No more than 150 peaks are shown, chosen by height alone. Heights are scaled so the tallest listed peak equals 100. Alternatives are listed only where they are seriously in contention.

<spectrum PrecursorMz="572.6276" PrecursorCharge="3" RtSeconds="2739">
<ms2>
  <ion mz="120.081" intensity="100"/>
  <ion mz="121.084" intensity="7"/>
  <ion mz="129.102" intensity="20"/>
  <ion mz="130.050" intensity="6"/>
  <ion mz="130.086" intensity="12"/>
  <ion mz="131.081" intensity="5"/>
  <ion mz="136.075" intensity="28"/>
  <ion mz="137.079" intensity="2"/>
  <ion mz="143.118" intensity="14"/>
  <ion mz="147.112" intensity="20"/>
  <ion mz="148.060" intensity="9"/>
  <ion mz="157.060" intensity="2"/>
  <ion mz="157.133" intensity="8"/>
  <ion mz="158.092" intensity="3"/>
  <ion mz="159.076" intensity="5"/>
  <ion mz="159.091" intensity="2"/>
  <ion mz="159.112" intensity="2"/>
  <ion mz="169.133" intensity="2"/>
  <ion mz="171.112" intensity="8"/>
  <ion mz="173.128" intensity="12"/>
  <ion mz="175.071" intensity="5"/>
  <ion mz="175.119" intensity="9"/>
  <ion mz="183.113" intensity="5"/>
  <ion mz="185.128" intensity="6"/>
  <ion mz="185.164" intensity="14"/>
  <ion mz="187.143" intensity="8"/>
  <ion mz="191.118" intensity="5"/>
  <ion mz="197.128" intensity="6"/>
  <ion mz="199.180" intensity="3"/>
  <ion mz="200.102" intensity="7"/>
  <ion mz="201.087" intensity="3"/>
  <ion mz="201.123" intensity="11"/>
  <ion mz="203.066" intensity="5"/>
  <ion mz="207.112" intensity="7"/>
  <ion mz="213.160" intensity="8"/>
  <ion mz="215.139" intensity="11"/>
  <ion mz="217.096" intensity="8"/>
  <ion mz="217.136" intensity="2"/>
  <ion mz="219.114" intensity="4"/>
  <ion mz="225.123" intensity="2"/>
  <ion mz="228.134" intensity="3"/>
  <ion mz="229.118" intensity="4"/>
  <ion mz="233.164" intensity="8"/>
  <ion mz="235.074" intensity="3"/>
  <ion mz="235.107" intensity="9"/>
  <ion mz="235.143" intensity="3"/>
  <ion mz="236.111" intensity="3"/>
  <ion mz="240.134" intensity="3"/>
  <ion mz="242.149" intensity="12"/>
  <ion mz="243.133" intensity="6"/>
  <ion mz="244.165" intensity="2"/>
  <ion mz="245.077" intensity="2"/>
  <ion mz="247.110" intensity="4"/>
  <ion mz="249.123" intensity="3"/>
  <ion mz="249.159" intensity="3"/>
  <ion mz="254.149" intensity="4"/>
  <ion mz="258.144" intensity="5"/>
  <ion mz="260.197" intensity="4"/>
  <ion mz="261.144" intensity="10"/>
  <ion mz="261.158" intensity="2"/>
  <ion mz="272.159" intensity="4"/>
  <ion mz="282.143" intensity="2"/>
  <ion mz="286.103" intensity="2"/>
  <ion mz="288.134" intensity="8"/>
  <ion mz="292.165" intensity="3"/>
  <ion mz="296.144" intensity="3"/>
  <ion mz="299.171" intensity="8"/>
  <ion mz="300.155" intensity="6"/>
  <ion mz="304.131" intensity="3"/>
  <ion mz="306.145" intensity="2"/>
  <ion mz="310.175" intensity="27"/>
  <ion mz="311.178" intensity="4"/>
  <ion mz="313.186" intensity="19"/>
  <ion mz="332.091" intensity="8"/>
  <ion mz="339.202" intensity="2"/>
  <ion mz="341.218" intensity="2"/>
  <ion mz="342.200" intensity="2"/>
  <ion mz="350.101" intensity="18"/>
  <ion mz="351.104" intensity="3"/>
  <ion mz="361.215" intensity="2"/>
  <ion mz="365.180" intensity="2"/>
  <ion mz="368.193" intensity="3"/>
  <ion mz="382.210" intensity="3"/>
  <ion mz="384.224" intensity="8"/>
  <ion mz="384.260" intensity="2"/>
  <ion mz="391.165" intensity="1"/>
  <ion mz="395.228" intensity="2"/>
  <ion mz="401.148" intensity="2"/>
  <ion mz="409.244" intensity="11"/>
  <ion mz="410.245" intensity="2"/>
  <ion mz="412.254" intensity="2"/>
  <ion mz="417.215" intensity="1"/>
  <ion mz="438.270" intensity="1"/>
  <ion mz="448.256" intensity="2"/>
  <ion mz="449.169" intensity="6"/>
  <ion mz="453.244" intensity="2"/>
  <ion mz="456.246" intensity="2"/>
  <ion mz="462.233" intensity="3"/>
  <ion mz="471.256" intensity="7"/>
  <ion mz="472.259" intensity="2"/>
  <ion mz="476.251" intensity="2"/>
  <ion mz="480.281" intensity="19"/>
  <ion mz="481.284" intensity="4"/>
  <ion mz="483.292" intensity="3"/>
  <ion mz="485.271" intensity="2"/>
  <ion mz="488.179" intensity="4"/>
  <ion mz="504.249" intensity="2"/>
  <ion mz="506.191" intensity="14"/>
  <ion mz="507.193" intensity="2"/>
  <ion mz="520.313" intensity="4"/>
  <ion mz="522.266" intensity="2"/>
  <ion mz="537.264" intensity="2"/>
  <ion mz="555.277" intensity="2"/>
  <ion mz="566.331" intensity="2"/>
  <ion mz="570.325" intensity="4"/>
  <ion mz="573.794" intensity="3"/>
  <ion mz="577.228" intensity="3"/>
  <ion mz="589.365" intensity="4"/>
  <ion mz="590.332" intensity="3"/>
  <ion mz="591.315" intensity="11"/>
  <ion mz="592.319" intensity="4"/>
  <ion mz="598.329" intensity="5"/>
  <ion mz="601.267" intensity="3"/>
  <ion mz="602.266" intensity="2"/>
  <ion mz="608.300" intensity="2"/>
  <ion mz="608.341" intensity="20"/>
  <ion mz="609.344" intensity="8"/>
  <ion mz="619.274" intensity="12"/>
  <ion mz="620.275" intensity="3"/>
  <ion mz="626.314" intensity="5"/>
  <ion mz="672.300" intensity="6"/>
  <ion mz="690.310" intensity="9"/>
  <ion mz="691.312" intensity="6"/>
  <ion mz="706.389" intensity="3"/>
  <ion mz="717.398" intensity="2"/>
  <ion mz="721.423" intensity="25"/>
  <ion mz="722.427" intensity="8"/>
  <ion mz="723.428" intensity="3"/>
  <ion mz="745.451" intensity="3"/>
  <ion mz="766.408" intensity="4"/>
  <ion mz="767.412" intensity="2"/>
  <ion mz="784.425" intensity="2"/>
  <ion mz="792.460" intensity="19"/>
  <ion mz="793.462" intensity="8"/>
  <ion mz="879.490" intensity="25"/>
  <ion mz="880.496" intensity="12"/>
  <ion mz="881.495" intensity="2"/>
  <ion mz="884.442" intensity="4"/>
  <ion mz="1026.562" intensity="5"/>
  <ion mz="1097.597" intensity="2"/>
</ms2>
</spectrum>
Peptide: DSM[Oxidation]VGIAFSALQAVYK (almost certain)
Elemental formula: C77H122N18O24S
Theoretical neutral mass: 1714.8600 Da
Matched intensity: 72%
Bonds covered: 14 of 15
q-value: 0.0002
Protein: Ig domain protein (Cthe_2348, A3DHX1)
Protein positions: 183-198
Taxon: Acetivibrio thermocellus
Labelled peaks: 147.112 [y1], 310.175 [y2], 409.244 [y3], 480.281 [y4], 608.341 [y5], 721.423 [y6], 361.215 [y6 2+], 792.460 [y7], 879.490 [y8], 1026.562 [y9], 1097.597 [y10], 203.066 [b2], 350.101 [b3], 449.169 [b4], 506.191 [b5], 619.274 [b6], 690.310 [b7], 129.102 [y1-H2O], 130.086 [y1-NH3], 292.165 [y2-H2O], 591.315 [y5-NH3], 286.103 [b3-CH4SO], 332.091 [b3-H2O], 488.179 [b5-H2O], 555.277 [b6-CH4SO], 601.267 [b6-H2O], 626.314 [b7-CH4SO], 672.300 [b7-H2O], 175.071 [a2], 131.081 [int(SA-CO)], 143.118 [int(GI-CO)], 157.133 [int(IA-CO)], 159.076 [int(SA)], 171.112 [int(GI)], 185.128 [int(IA)], 191.118 [int(AF-CO)], 200.102 [int(QA)], 207.112 [int(FS-CO)], 217.096 [int(FS-H2O)], 219.114 [int(AF)], 235.074 [int(SM[Oxidation])], 235.107 [int(FS)], 242.149 [int(LQ)], 247.110 [int(M[Oxidation]V)], 254.149 [int(SAL-H2O)], 272.159 [int(SAL)], 288.134 [int(AFS-H2O)], 299.171 [int(QAV)], 304.131 [int(M[Oxidation]VG)], 306.145 [int(AFS)], 313.186 [int(ALQ)], 341.218 [int(VGIA)], 384.224 [int(ALQA)], 391.165 [int(SM[Oxidation]VG)], 412.254 [int(LQAV)], 417.215 [int(M[Oxidation]VGI)], 462.233 [int(QAVY)], 120.081 [Imm-F], 136.075 [Imm-Y], 121.084 [Imm-F isotope], 137.079 [Imm-Y isotope], 236.111 [int(FS) isotope], 311.178 [y2 isotope], 351.104 [b3 isotope], 410.245 [y3 isotope], 481.284 [y4 isotope], 507.193 [b5 isotope], 592.319 [y5-NH3 isotope], 602.266 [b6-H2O isotope], 609.344 [y5 isotope], 620.275 [b6 isotope], 691.312 [b7 isotope], 722.427 [y6 isotope], 723.428 [y6 2nd isotope], 793.462 [y7 isotope], 880.496 [y8 isotope], 881.495 [y8 2nd isotope]

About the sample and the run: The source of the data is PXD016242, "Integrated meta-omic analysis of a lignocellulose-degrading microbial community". Conditions of this sample: organism: SEM1b microbial consortium (Ruminiclostridium thermocellum, Coprothermobacter proteolyticus, Methanothermobacter thermautotrophicus and others); material: cells from culture; medium: spruce cellulose medium; time: 18 h. Peptides were produced with trypsin as the protease. Data were collected with HCD fragmentation on Q Exactive.